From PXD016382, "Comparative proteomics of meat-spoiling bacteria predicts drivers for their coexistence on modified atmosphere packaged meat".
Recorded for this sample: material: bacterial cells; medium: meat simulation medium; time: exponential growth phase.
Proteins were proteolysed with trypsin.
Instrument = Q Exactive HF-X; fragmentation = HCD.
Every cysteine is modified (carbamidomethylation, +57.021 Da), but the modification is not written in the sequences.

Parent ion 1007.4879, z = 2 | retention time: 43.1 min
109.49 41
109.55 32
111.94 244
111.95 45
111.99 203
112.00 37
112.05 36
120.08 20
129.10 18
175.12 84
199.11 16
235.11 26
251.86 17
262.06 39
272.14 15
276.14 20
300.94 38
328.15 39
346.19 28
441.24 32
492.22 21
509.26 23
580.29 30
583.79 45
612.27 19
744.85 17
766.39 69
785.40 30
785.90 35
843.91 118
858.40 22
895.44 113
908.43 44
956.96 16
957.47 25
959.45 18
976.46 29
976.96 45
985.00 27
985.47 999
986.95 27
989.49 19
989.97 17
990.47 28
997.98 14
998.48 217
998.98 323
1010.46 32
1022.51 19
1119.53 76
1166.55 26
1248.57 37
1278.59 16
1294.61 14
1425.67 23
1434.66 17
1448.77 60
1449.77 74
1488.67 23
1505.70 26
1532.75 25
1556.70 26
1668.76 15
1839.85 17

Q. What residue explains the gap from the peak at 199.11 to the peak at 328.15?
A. Here the gap is 129.04, a match for glutamate (E) with its residue mass of 129.04.

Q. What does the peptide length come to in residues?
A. Length: 17 residues.

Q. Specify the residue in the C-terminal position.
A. That is arginine (R).

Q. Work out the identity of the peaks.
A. y1 (175.12), y3 (346.19), y4 (509.26), y5 (580.29), y7 (766.39), y8 (895.44), y9 (1010.46), y10 (1166.55), y10 2+ (583.79), y14 2+ (843.91), y15 2+ (908.43), y16 2+ (956.96), b2 (199.11), b3 (328.15), b4 (441.24), b9 (1119.53), b10 (1248.57), b12 (1434.66), b13 (1505.70), b14 (1668.76), b16 (1839.85), y2-NH3 (272.14), y4-NH3 (492.22), y11-NH3 (1278.59), y12-NH3 (1425.67), y13-NH3 (1556.70), b13-NH3 (1488.67), b13-NH3 2+ (744.85), precursor-H2O 2+ (998.48), precursor-NH3 2+ (998.98), internal AY (235.11), imm. F (120.08), y16 2+ isotope (957.47)

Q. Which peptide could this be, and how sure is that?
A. TPEIMFERDESVAYGNR (prob. 99%)

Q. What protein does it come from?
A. Ribosome-binding factor A (rbfA, A0A2R8A0H9, Carnobacterium divergens), residues 88 to 104.

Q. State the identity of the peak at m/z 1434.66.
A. m/z 1434.66, ion b12, the first 12 residues (TPEIMFERDESV), charge 1+.

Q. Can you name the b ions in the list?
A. b2, b3, b4, b9, b10, b12, b13, b14 and b16.

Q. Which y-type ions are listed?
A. y1, y3, y4, y5, y7, y8, y9, y10, y14, y15 and y16.